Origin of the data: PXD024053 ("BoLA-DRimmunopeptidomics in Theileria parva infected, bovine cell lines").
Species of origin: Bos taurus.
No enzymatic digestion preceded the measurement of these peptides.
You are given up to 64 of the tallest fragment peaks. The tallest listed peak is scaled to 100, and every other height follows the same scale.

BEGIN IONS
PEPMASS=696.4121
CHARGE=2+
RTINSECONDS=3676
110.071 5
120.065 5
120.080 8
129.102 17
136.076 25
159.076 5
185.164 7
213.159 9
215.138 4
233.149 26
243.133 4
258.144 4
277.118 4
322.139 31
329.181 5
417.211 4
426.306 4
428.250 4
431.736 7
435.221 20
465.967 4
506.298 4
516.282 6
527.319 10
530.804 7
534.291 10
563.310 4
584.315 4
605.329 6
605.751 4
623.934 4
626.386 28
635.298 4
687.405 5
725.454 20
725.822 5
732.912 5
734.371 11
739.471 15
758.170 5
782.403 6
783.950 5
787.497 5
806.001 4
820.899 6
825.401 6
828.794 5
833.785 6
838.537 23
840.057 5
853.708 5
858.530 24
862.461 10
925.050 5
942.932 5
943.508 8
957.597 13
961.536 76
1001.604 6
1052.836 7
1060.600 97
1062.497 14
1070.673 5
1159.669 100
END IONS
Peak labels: y_1 = 120.07 | y_2 = 233.15 | y_7 = 787.50 | y_8 = 858.53 | y_9 = 957.60 | y_10 = 1070.67 | b_2 = 159.08 | b_3 = 322.14 | b_4 = 435.22 | b_5 = 534.29 | b_6 = 605.33 | b_7 = 734.37 | b_8 = 862.46 | b_8^2+ = 431.74 | b_9 = 961.54 | b_10 = 1060.60 | b_10^2+ = 530.80 | b_11 = 1159.67 | y_2-H2O = 215.14 | b_4-H2O = 417.21 | b_5-H2O = 516.28 | a_5 = 506.30 | prec-H2O^2+ = 687.41 | internal-LV-CO = 185.16 | internal-LV = 213.16 | internal-EK = 258.14 | internal-AEK = 329.18 | internal-KVVV = 426.31 | internal-VAEK = 428.25 | immonium Y = 136.08
Peptide candidates: {"SAYLVAEKVVVIT": "99%"}
Error: +1.8 ppm; Matched intensity: 67%; Backbone bonds with an ion: 11 of 12; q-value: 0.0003